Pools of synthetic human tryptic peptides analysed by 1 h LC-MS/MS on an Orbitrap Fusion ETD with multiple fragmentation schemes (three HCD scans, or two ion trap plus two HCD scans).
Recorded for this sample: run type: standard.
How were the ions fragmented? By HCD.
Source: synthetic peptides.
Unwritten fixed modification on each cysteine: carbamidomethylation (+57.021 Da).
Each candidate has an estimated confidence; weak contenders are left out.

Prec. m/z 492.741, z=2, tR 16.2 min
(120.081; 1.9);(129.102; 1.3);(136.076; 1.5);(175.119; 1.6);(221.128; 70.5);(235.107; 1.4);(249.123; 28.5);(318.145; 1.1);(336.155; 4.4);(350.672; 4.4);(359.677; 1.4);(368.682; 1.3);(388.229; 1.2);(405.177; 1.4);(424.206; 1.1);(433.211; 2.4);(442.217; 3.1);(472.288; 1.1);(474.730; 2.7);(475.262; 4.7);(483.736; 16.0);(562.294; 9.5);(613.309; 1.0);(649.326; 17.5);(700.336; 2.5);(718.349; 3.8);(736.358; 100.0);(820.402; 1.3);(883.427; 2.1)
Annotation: {"y1 +R": 175.12, "y3 +NV": 388.23, "y4 +S": 475.26, "y5 +S": 562.29, "y6 +S": 649.33, "y7 +S": 736.36, "y7(2+)": 368.68, "y8 +F": 883.43, "y8(2+)": 442.22, "b2 +TF": 249.12, "b3 +S": 336.16, "y7-18": 718.35, "y7-18(2+)": 359.68, "y8-18(2+)": 433.21, "b3-18": 318.15, "b4-18": 405.18, "a2": 221.13, "precursor-18(2+)": 483.74, "internal-FS": 235.11, "immonium F": 120.08}
Proposed sequence: TFSSSSNVR
Confidence in the match: 99%
Also possible: none
Modifications: none
Elemental formula: C40H65N13O16
Theoretical neutral mass: 983.4672 Da
Residues the ladder does not order: N7-V8